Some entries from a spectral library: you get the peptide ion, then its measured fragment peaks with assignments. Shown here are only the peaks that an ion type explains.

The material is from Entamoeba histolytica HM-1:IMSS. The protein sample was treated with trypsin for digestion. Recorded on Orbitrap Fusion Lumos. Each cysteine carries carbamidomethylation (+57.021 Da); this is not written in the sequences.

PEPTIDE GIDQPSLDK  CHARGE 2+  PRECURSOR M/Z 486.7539
129.102 14 y1-H2O
130.086 7 y1-NH3
143.118 100 a2
147.113 18 y1
171.113 22 b2
173.128 3 internal SL-CO
185.092 3 internal PS
201.123 2 internal SL
244.093 14 internal DQ
262.139 8 y2
280.166 3 internal PSL-H2O
286.139 4 b3
298.175 2 internal PSL
375.224 5 y3
396.188 2 b4-H2O
413.203 11 internal PSLD
462.256 5 y4
541.302 4 y5-H2O
559.308 52 y5
669.356 6 y6-H2O
670.339 12 y6-NH3
687.365 4 y6
784.383 2 y7-H2O
785.368 3 y7-NH3
802.392 32 y7
Certainty: very strong

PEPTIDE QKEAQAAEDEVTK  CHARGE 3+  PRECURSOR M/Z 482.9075
230.150 14 y2-H2O
239.150 14 b2-H2O
240.134 34 b2-NH3
248.161 79 y2
284.639 16 b5-NH3++
344.145 13 internal DEV
347.229 30 y3
356.109 12 internal EDE-H2O
369.177 16 b3-NH3
374.119 28 internal EDE
440.215 19 b4-NH3
445.156 16 internal AEDE
457.241 31 b4
476.272 23 y4
568.272 28 b5-NH3
591.298 77 y5
638.326 17 b6-H2O
639.311 22 b6-NH3
702.330 33 y6-H2O
720.340 100 y6
791.377 88 y7
862.415 52 y8
Certainty: very strong

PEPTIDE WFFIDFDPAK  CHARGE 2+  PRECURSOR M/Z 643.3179
147.113 22 y1
159.092 48 imm W
169.097 7 internal PA
201.123 14 y2-NH3
218.150 14 y2
229.119 9 internal ID
297.191 7 y3-H2O
306.160 47 a2
315.203 100 y3
334.155 18 b2
430.232 8 y4
577.301 22 y5
692.325 18 y6
805.408 19 y7
952.474 39 y8
1099.548 10 y9
Certainty: very strong